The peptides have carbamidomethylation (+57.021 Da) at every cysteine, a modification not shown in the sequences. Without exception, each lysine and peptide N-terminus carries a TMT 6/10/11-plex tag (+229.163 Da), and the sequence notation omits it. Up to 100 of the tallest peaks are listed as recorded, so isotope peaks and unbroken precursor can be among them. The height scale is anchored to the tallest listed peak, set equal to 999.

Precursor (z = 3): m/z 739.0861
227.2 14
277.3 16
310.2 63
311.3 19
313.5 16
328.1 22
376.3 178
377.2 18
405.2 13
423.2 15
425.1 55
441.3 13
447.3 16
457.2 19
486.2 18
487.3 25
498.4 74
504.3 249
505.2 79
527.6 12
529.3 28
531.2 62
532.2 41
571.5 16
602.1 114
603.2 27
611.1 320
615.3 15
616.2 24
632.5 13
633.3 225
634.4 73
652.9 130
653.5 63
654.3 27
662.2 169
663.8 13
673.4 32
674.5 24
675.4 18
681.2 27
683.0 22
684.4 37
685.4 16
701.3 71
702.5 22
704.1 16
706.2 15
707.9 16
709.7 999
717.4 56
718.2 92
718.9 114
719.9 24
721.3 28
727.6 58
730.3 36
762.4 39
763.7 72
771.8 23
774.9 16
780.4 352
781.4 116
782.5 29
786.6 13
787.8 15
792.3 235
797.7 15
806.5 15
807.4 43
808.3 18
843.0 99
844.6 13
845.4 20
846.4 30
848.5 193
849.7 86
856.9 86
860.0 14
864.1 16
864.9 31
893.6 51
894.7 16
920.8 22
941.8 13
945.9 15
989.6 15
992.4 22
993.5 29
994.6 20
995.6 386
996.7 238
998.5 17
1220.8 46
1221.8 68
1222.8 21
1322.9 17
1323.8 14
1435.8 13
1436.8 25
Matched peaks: 376.3 (y1), 504.3 (y2), 633.3 (y3), 780.4 (y4), 529.3 (b3), 701.3 (b5), 848.5 (b6), 995.6 (b7), 662.2 (b10 2+), 1435.8 (b11), 718.2 (b11 2+), 792.3 (b12 2+), 856.9 (b13 2+), 487.3 (y2-NH3), 762.4 (y4-H2O), 652.9 (b10-H2O 2+), 709.7 (b11-H2O 2+), 673.4 (a5), 611.1 (y8 2+ or b9 2+), 377.2 (y1 M+1), 505.2 (y2 M+1), 634.4 (y3 M+1), 702.5 (b5 M+1), 781.4 (y4 M+1), 996.7 (b7 M+1)
Best match: TVVTAFFPETLFEQK
Confidence: very strong
Other contenders: none
PTMs: only the fixed ones; Molecular formula: C100[13C]8H165N19[15N]2O28; Calculated mass: 2214.2342 Da; Precursor error: +1.0 ppm; Cleavages seen: 9 of 14; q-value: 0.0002; Protein match: Splicing factor U2AF 50 kDa subunit (PAPYR_10408, A0ABQ8UD87); Position in protein: 683-697; Taxon: Paratrimastix pyriformis; Residues the ladder does not order: T1-V3, T4-A5, P8-T10

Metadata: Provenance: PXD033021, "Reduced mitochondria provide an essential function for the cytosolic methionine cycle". The sample originates from Paratrimastix pyriformis. Sample details: material: cells; tmt channels: differential centrifugation subcellular fractions (LOPIT). Proteins were cut into peptides with trypsin. Instrument: Orbitrap Fusion; fragmentation: CID. Low-resolution MS/MS; allow 0.5 m/z on fragment masses.